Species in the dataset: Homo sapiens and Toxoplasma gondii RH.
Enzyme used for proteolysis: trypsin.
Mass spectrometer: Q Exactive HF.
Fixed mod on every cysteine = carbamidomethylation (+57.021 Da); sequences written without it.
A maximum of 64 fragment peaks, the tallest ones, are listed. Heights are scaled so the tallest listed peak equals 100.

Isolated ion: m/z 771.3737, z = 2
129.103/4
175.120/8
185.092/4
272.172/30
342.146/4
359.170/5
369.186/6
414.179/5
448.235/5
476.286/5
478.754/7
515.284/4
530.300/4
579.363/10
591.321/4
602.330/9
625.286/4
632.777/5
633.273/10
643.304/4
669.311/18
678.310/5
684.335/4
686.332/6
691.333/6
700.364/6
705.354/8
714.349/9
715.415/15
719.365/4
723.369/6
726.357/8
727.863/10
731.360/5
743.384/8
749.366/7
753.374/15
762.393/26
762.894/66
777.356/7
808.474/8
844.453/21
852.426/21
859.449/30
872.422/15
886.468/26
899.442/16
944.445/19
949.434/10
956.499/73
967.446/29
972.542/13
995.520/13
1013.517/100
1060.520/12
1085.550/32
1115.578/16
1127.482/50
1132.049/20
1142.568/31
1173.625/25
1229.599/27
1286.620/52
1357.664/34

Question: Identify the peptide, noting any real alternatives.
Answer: SPAGSEGPPGGQTPFR
Certainty: very high, 99%

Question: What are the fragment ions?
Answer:
y1 175.12
b2 185.09
y9++ 478.75
y15++ 727.86
y7 762.39
y8 859.45
y9 956.50
y10-H2O 995.52
y10 1013.52
y11 1142.57
y12 1229.60
y13 1286.62
y14 1357.66

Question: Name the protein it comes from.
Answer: Glutamate 5-kinase domain-containing protein (TGVEG_265010, V4ZIH5, Toxoplasma gondii), residues 784 to 799 (shared; other genes: 1).

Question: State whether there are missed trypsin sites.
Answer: Count: 0.

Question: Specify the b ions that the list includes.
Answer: b2.